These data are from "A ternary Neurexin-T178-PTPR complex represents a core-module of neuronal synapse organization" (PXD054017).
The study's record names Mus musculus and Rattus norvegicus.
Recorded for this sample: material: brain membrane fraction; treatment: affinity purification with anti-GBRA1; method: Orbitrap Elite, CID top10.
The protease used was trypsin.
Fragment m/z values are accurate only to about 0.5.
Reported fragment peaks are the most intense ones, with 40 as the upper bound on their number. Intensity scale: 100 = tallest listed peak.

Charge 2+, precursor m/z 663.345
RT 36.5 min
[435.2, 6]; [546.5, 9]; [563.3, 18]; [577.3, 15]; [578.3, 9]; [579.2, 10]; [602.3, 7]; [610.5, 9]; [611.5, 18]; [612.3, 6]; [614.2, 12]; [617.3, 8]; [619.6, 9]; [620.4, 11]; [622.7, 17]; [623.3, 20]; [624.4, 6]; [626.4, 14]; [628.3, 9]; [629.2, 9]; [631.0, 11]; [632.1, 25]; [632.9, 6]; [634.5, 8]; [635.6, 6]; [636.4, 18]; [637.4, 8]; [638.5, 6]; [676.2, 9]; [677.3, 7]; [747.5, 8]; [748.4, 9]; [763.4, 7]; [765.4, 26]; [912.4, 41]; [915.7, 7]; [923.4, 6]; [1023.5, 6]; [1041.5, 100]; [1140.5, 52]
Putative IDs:
1) [Carbamidomethyl]-KVEFTTGAYPR - 55%
2) K[Carbamidomethyl]VEFTTGAYPR - 30%
The site of the modification is ambiguous.
Peaks accounted for under the best match: y3 at 435.2, y5 at 563.3, y7-H2O at 747.5, y7-NH3 at 748.4, b6 at 763.4, y7 at 765.4, y8 at 912.4, y9-H2O at 1023.5, y9 at 1041.5, y10 at 1140.5